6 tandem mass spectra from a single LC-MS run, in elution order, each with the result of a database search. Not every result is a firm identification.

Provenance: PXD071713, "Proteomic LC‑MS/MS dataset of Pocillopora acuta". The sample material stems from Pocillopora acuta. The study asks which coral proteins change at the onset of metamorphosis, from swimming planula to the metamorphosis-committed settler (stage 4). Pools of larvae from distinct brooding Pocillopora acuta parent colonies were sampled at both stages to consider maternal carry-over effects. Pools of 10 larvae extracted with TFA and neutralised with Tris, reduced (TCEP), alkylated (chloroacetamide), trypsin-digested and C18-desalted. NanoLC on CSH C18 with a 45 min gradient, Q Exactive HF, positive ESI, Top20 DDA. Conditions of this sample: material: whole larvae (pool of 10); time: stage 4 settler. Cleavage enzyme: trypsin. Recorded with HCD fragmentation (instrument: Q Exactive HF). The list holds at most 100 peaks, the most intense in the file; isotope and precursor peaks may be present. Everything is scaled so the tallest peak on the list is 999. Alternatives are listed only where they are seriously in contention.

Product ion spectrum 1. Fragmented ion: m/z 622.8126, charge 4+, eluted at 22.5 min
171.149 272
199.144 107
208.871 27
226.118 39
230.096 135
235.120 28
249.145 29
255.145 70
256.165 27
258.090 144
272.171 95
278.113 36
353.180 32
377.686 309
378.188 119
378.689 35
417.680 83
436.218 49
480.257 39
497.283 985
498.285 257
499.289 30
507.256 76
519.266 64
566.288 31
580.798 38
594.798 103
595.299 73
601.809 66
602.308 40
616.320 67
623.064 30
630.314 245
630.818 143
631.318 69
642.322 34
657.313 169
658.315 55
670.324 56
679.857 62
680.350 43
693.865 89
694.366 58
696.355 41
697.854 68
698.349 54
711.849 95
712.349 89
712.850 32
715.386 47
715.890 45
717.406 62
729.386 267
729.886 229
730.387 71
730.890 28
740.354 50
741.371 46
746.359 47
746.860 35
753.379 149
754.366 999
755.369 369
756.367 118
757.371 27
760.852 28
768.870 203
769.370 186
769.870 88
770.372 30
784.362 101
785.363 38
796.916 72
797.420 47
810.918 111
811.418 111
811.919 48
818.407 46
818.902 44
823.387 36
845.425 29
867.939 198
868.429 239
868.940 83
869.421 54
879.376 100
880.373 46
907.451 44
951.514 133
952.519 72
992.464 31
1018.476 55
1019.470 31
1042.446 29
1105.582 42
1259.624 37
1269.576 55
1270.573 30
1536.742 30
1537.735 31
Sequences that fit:
  VVGPIGGHPHPGPP[Oxidation]AAYNPC[Carbamidomethyl]PQPR [65%]
  VVGPIGGHPHPGP[Oxidation]PAAYNPC[Carbamidomethyl]PQPR [5%]
  other [30%]
Positional isomers that this scan does not fully resolve.
Peak assignments (best match):
* 272.17 = y2
* 497.28 = y4
* 249.15 = y4^2
* 657.31 = y5
* 754.37 = y6
* 377.69 = y6^2
* 199.14 = b2
* 256.17 = b3
* 717.41 = b8
* 951.51 = b10
* 1105.58 = b12
* 693.87 = b15^2
* 729.39 = b16^2
* 810.92 = b17^2
* 867.94 = b18^2
* 255.15 = y2-NH3
* 480.26 = y4-NH3
* 1269.58 = y11-NH3
* 760.85 = y14-NH3^2
* 907.45 = b19-H2O^2
* 171.15 = a2
* 226.12 = internal PQ
* 230.10 = internal PC[Carbamidomethyl]-CO
* 235.12 = internal HP
* 258.09 = internal PC[Carbamidomethyl]
* 278.11 = internal YN
* 353.18 = internal PP[Oxidation]AA
* 436.22 = internal PGPP[Oxidation]A
* 507.26 = internal PGPP[Oxidation]AA
* 378.19 = y6^2 isotope
* 378.69 = y6^2 2nd isotope
* 498.29 = y4 isotope
* 499.29 = y4 2nd isotope
* 658.32 = y5 isotope
* 694.37 = b15^2 isotope
* 729.89 = b16^2 isotope
* 730.39 = b16^2 2nd isotope
* 730.89 = b16^2 3rd isotope
* 755.37 = y6 isotope
* 756.37 = y6 2nd isotope
* 757.37 = y6 3rd isotope
* 811.42 = b17^2 isotope
* 811.92 = b17^2 2nd isotope
* 952.52 = b10 isotope
* 1270.57 = y11-NH3 isotope

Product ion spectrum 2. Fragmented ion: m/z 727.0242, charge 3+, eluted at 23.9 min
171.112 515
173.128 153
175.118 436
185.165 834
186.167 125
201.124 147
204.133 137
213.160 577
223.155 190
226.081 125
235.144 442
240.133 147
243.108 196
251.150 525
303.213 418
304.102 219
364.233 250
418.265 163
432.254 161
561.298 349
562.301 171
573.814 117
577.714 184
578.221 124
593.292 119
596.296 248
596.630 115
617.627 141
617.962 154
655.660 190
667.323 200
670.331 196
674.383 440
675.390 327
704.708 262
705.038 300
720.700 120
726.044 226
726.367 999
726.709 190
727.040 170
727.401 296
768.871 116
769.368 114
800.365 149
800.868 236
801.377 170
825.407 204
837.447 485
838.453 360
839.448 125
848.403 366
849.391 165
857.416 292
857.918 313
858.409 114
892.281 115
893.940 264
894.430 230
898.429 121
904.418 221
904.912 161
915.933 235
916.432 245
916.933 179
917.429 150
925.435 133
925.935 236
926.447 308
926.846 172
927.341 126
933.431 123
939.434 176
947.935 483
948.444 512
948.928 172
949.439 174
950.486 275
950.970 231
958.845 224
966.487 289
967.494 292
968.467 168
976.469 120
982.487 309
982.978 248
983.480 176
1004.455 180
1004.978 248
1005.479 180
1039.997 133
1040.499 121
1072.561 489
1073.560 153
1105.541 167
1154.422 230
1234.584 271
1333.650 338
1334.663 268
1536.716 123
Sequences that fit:
  VALSNM[Oxidation]NVVEEKDAEDASLK picked at isotope +1 [99%]
Theoretical neutral mass: 2177.0522 Da
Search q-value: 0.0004
Peak assignments:
* 418.27 = y4
* 848.40 = y8
* 1105.54 = y10
* 1234.58 = y11
* 1333.65 = y12
* 667.32 = y12^2
* 904.42 = y16^2
* 947.94 = y17^2
* 1040.00 = y19^2
* 171.11 = b2
* 201.12 = y4-NH3^2
* 915.93 = y17-CH4SO^2
* 939.43 = y17-NH3^2
* 904.91 = y16^2 isotope
* 916.43 = y17-CH4SO^2 isotope
* 916.93 = y17-CH4SO^2 2nd isotope
* 917.43 = y17-CH4SO^2 3rd isotope
* 948.44 = y17^2 isotope
* 1040.50 = y19^2 isotope
* 1334.66 = y12 isotope

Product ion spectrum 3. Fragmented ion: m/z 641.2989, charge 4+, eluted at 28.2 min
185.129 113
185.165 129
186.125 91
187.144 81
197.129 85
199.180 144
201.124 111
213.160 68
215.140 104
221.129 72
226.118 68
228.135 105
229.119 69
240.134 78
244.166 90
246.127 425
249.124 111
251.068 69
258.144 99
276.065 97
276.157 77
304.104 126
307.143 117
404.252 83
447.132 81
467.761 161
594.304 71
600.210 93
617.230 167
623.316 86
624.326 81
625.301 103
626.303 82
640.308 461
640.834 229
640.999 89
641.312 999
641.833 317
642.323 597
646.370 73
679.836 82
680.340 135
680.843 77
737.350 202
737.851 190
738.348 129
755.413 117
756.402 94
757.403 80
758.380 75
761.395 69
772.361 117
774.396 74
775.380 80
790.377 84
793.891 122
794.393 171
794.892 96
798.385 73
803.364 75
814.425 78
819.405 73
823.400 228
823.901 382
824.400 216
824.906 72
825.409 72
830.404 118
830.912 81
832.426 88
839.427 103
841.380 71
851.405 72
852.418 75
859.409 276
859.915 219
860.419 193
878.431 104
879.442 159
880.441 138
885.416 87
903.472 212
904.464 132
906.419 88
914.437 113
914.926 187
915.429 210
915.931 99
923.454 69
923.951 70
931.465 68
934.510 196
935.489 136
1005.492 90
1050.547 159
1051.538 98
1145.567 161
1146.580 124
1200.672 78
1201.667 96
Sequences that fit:
  AVC[Carbamidomethyl]DNGVQMIDNGHFAADEIKEK picked at isotope +1 [98%]
Theoretical neutral mass: 2560.1686 Da
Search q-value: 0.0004
Peak assignments:
* 276.16 = y2
* 404.25 = y3
* 646.37 = y5
* 761.40 = y6
* 832.43 = y7
* 903.47 = y8
* 1050.55 = y9
* 594.30 = y10^2
* 679.84 = y12^2
* 737.35 = y13^2
* 793.89 = y14^2
* 859.41 = y15^2
* 923.45 = y16^2
* 617.23 = b6
* 258.14 = y2-H2O
* 814.43 = y7-H2O
* 914.44 = y16-H2O^2
* 914.93 = y16-NH3^2
* 600.21 = b6-NH3
* 680.34 = y12^2 isotope
* 680.84 = y12^2 2nd isotope
* 737.85 = y13^2 isotope
* 738.35 = y13^2 2nd isotope
* 794.39 = y14^2 isotope
* 794.89 = y14^2 2nd isotope
* 859.92 = y15^2 isotope
* 860.42 = y15^2 2nd isotope
* 915.43 = y16-NH3^2 isotope
* 915.93 = y16-NH3^2 2nd isotope
* 923.95 = y16^2 isotope

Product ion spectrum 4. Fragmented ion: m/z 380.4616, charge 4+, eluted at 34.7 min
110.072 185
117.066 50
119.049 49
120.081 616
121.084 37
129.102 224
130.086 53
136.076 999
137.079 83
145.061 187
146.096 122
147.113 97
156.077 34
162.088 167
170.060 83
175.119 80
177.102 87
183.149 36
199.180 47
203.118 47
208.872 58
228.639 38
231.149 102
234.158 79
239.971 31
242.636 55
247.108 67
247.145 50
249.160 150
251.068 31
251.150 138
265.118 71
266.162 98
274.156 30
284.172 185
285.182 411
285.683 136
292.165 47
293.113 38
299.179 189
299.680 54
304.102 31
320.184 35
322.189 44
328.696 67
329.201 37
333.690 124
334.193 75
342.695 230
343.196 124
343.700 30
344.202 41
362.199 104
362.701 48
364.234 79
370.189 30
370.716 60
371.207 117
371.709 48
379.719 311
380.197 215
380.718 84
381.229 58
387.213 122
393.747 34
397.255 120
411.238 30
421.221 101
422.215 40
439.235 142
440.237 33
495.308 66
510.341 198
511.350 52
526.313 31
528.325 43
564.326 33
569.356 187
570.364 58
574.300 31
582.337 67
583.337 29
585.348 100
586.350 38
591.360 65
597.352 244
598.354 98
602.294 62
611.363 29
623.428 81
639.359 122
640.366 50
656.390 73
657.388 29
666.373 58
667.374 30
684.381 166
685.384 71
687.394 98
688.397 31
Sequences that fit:
  KYFYEYILLHK picked at isotope +2 [99%]
Theoretical neutral mass: 1515.8126 Da
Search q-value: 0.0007
Peak assignments:
* 147.11 = y1
* 284.17 = y2
* 397.26 = y3
* 510.34 = y4
* 623.43 = y5
* 393.75 = y6^2
* 292.17 = b2
* 439.24 = b3
* 602.29 = b4
* 129.10 = y1-H2O
* 130.09 = y1-NH3
* 266.16 = y2-H2O
* 274.16 = b2-H2O
* 421.22 = b3-H2O
* 411.24 = a3
* 574.30 = a4
* 364.23 = internal LLH
* 110.07 = H immonium
* 120.08 = F immonium
* 136.08 = Y immonium
* 121.08 = F immonium isotope
* 137.08 = Y immonium isotope
* 440.24 = b3 isotope

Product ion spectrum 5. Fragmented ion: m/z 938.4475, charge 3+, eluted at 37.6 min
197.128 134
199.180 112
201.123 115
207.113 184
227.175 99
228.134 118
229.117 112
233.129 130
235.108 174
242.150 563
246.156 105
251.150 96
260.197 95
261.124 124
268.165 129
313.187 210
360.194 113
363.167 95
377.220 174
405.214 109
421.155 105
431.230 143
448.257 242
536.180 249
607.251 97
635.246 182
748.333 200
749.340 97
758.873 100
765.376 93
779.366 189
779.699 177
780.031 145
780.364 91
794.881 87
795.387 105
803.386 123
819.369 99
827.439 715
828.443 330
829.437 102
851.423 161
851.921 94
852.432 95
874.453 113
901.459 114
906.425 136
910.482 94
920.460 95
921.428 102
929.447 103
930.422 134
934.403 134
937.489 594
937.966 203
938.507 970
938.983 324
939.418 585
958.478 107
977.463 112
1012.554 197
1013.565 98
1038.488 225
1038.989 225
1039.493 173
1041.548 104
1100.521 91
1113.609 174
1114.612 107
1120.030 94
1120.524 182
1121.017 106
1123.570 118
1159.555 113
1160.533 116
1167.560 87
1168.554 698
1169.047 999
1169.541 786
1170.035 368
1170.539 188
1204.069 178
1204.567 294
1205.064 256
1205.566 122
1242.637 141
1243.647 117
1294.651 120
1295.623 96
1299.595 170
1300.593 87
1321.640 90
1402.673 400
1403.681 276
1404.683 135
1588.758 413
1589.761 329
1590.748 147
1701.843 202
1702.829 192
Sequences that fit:
  GLAYAPYC[Carbamidomethyl]DVLWC[Carbamidomethyl]ETGKPNLQEAR picked at isotope +2 [99%]
Theoretical neutral mass: 2810.3156 Da
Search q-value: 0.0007
Peak assignments:
* 246.16 = y2
* 827.44 = y7
* 1012.55 = y9
* 1113.61 = y10
* 1242.64 = y11
* 1402.67 = y12
* 1588.76 = y13
* 794.88 = y13^2
* 1701.84 = y14
* 851.42 = y14^2
* 958.48 = y16^2
* 1038.49 = y17^2
* 1120.03 = y18^2
* 1168.55 = y19^2
* 1204.07 = y20^2
* 242.15 = b3
* 405.21 = b4
* 1159.56 = y19-H2O^2
* 377.22 = a4
* 421.16 = internal PYC[Carbamidomethyl]
* 536.18 = internal PYC[Carbamidomethyl]D
* 748.33 = internal PYC[Carbamidomethyl]DVL
* 749.34 = internal PYC[Carbamidomethyl]DVL isotope
* 795.39 = y13^2 isotope
* 828.44 = y7 isotope
* 851.92 = y14^2 isotope
* 1013.57 = y9 isotope
* 1038.99 = y17^2 isotope
* 1039.49 = y17^2 2nd isotope
* 1114.61 = y10 isotope
* 1120.52 = y18^2 isotope
* 1121.02 = y18^2 2nd isotope
* 1169.05 = y19^2 isotope
* 1169.54 = y19^2 2nd isotope
* 1170.04 = y19^2 3rd isotope
* 1204.57 = y20^2 isotope
* 1205.06 = y20^2 2nd isotope
* 1205.57 = y20^2 3rd isotope
* 1243.65 = y11 isotope
* 1403.68 = y12 isotope
* 1404.68 = y12 2nd isotope
* 1589.76 = y13 isotope

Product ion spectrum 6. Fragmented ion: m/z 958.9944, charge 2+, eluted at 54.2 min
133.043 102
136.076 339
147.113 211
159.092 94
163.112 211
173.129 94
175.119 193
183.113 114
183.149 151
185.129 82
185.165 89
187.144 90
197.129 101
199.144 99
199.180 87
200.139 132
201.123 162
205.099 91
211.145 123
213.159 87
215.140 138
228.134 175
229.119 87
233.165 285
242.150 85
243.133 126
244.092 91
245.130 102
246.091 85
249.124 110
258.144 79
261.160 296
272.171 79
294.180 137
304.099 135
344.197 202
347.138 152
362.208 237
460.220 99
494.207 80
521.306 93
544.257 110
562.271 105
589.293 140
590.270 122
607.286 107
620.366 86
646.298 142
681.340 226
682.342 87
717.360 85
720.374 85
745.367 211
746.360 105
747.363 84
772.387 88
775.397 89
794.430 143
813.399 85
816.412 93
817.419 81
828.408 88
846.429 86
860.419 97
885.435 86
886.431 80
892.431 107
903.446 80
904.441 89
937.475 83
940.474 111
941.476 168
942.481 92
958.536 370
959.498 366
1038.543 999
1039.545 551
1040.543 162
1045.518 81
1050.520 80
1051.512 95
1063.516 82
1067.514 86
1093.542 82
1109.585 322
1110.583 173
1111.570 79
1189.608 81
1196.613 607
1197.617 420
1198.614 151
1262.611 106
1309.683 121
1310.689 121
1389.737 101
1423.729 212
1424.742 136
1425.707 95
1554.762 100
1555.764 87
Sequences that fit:
  IFTMNLSAPFLC[Carbamidomethyl]QVFK picked at isotope +1 [99%]
Theoretical neutral mass: 1914.9736 Da
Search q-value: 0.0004
Peak assignments:
* 147.11 = y1
* 294.18 = y2
* 521.31 = y4
* 681.34 = y5
* 794.43 = y6
* 941.48 = y7
* 1038.54 = y8
* 1109.59 = y9
* 1196.61 = y10
* 1309.68 = y11
* 1423.73 = y12
* 1554.76 = y13
* 828.41 = y14^2
* 261.16 = b2
* 362.21 = b3
* 607.29 = b5
* 720.37 = b6
* 344.20 = b3-H2O
* 590.27 = b5-NH3
* 860.42 = b8-H2O
* 233.17 = a2
* 347.14 = internal TMN
* 460.22 = internal TMNL
* 494.21 = internal FTMN
* 646.30 = internal PFLC[Carbamidomethyl]Q
* 745.37 = internal PFLC[Carbamidomethyl]QV
* 133.04 = C(cam) immonium
* 682.34 = y5 isotope
* 942.48 = y7 isotope
* 1039.55 = y8 isotope
* 1040.54 = y8 2nd isotope
* 1110.58 = y9 isotope
* 1197.62 = y10 isotope
* 1198.61 = y10 2nd isotope
* 1310.69 = y11 isotope
* 1424.74 = y12 isotope
* 1555.76 = y13 isotope